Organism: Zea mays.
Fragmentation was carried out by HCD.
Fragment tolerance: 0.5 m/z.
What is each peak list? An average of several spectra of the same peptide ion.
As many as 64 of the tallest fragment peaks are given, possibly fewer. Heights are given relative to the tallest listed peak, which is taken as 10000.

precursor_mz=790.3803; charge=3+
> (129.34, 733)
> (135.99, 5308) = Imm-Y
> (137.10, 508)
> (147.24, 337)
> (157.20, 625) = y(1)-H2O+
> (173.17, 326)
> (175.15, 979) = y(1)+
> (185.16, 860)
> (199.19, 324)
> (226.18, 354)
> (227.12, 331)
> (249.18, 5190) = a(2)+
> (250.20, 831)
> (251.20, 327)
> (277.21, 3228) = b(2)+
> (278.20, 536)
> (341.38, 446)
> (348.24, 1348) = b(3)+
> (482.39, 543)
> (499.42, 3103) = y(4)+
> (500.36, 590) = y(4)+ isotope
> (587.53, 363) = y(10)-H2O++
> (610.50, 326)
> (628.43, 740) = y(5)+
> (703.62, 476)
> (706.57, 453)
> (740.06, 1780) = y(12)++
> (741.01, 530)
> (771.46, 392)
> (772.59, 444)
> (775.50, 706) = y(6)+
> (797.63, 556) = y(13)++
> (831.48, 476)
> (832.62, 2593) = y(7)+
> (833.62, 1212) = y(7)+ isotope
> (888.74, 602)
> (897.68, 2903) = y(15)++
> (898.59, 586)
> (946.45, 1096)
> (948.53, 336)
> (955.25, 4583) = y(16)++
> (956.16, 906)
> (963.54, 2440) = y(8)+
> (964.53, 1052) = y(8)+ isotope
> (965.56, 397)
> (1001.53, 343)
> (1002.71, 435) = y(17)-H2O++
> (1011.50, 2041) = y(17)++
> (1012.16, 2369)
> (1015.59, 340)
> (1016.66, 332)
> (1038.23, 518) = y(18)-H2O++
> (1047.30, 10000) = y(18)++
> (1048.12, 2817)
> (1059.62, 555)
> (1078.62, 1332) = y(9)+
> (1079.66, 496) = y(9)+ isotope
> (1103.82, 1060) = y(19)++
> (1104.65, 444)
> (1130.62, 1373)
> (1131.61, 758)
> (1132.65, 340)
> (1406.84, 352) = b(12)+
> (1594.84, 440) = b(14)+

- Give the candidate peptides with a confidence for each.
  YLALDEADRMLDMGFEPQVR (99%)

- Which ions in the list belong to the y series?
  y1, y4, y5, y6, y7, y8, y9, y12, y13, y15, y16, y17, y18 and y19.

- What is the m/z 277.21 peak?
  What appears at m/z 277.21 is b(2)+, namely the first 2 residues (YL), charge 1+.

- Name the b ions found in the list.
  b2, b3, b12 and b14.

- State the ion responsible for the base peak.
  The ion observed at m/z 1047.30 is y(18)++. It represents the last 18 residues (ALDEADRMLDMGFEPQVR), charge 2+.